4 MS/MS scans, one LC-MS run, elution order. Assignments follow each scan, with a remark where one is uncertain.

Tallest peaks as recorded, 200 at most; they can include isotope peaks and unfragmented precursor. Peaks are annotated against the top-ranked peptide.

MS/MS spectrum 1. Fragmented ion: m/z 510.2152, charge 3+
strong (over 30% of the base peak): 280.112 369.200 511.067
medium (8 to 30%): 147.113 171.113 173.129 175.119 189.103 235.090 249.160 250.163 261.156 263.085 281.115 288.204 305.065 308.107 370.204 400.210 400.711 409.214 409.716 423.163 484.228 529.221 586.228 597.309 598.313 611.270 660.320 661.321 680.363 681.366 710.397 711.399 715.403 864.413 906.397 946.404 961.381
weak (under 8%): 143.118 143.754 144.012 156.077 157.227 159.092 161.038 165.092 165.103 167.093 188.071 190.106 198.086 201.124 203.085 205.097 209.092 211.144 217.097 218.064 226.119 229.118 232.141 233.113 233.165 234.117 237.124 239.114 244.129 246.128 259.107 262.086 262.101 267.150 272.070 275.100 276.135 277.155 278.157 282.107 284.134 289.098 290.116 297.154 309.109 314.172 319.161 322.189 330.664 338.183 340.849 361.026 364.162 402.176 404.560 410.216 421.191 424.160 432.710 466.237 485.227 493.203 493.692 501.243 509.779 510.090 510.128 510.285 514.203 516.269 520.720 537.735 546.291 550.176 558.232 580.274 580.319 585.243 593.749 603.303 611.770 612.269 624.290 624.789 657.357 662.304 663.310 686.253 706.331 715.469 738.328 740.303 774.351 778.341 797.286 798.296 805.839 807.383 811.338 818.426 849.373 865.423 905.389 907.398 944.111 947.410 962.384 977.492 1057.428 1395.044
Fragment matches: 147.113: y1 | 261.156: y2 | 580.274: y5 | 774.351: y6 | 946.404: y8 | 537.735: y9 2+ | 611.270: y10 2+ | 308.107: b2 | 244.129: y2-NH3 | 1057.428: y9-NH3 | 529.221: y9-NH3 2+ | 280.112: a2 | 424.160: internal-GDH(cam)G | 514.203: internal-DH(cam)GF | 281.115: a2 iso1 | 309.109: b2 iso1 | 611.770: y10 2+ iso1 | 612.269: y10 2+ iso2 | 947.410: y8 iso1
Top candidate: C(cam)FFQGDH(cam)GFDNK, likely

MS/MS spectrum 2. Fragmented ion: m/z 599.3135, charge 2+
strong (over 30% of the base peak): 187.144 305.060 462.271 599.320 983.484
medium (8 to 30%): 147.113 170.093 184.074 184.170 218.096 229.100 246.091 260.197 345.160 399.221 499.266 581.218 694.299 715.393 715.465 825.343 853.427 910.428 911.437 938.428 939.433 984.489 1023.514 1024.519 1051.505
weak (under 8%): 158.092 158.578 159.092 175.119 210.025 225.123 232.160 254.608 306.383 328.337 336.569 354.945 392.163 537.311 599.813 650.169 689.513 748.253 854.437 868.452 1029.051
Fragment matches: 147.113: y1 | 260.197: y2 | 868.452: y7 | 983.484: y8 | 581.218: b5 | 694.299: b6 | 825.343: b7 | 938.428: b8 | 1051.505: b9 | 187.144: a2 | 910.428: a8 | 1023.514: a9 | 911.437: a8 iso1 | 939.433: b8 iso1 | 984.489: y8 iso1 | 1024.519: a9 iso1
Top candidate: TLDNDIMLIK with a sodium ion in place of a proton (+21.982 Da) (unlocalised), very likely

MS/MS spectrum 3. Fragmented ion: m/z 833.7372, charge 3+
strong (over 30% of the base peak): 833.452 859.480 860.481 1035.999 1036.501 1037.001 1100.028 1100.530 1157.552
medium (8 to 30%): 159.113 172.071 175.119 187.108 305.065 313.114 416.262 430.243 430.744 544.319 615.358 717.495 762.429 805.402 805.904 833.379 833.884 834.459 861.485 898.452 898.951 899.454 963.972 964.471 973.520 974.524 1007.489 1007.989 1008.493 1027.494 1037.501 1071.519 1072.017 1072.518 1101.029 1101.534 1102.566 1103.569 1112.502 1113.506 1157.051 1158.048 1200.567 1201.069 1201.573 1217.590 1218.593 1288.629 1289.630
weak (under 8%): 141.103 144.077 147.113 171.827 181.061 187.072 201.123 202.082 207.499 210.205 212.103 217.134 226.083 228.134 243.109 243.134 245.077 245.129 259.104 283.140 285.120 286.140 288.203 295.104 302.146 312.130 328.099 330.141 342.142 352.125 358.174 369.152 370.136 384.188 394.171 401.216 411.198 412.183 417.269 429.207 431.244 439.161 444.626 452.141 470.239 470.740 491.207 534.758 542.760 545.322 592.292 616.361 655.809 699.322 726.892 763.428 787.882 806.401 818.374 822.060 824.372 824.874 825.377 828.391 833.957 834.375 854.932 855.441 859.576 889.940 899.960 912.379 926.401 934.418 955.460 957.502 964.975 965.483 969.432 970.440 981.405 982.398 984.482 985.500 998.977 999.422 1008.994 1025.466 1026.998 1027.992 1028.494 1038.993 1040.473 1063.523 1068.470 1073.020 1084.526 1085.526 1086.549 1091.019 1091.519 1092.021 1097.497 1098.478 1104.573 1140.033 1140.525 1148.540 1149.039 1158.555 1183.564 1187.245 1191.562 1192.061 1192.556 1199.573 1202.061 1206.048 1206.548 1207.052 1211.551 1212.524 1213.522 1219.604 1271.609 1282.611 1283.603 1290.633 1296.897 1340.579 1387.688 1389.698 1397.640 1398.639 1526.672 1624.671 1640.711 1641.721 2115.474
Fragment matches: -
Top candidate: no confident match

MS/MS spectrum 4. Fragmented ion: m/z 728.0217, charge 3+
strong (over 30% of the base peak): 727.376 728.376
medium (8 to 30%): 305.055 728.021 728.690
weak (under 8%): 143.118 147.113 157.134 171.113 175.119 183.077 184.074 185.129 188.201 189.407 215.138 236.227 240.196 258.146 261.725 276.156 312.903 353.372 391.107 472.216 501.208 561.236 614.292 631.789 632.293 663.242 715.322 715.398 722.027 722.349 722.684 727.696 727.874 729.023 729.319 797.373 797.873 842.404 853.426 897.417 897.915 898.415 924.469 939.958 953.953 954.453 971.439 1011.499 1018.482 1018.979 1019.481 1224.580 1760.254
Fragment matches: 147.113: y1 | 276.156: y2 | 853.426: y7 | 924.469: y8 | 1011.499: y9 | 472.216: b4 | 842.404: b7 | 971.439: b8 | 797.373: b14 2+ | 897.417: b16 2+ | 953.953: b17 2+ | 1018.482: b18 2+ | 258.146: y2-H2O | 722.027: p-H2O 3+ | 722.349: p-NH3 3+ | 728.021: p 3+ | 722.684: p-NH3 3+ iso1 | 797.873: b14 2+ iso1 | 897.915: b16 2+ iso1 | 898.415: b16 2+ iso2 | 954.453: b17 2+ iso1 | 1018.979: b18 2+ iso1 | 1019.481: b18 2+ iso2
Top candidate: RAEDQELESLSAIEAELEK with a sodium ion in place of a proton (+21.982 Da) (unlocalised), very likely

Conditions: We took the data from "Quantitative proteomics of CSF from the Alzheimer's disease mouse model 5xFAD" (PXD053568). Sampled organism(s): Mus musculus. Recorded for this sample: material: cerebrospinal fluid. Digestion protease: trypsin. For these measurements the instrument was Q Exactive HF and fragmentation was done by HCD.